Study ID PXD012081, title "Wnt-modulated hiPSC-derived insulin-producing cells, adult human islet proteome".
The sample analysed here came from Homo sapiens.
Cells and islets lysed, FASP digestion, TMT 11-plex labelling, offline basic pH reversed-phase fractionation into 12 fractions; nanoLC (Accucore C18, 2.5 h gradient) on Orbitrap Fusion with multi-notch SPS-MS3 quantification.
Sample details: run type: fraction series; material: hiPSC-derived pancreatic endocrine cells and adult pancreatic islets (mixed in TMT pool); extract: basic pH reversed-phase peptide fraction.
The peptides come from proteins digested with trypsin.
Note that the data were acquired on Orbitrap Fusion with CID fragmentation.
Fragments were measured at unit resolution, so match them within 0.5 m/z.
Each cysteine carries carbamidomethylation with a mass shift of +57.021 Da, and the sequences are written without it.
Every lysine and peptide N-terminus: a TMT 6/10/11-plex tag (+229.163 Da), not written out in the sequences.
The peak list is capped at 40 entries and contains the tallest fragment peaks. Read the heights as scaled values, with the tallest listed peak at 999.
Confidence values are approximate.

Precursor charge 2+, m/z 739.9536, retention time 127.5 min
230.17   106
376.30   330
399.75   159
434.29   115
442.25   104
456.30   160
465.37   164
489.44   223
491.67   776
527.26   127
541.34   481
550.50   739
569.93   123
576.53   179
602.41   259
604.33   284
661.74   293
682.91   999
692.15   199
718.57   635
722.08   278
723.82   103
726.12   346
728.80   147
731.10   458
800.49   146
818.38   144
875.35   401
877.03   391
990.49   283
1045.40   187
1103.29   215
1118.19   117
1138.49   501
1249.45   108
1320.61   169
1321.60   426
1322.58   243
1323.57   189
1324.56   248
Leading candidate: GFGIGSEILK
Chance of being right: 0.99
Also possible: -
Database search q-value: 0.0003
Source protein: Diamine acetyltransferase 1 (SAT1, P21673)
Location: 102-111
Protein's organism: Homo sapiens
Observed mass: 1477.893 Da
Residues the ladder does not order: G1-F2, G3-I4, S6-E7
Identified fragments: y1 at 376.30, y2 at 489.44, y3 at 602.41, y5 at 818.38, y6 at 875.35, y8 at 1045.40, b2 at 434.29, b4 at 604.33, b8 at 990.49, y5-H2O at 800.49, prec-H2O 2+ at 731.10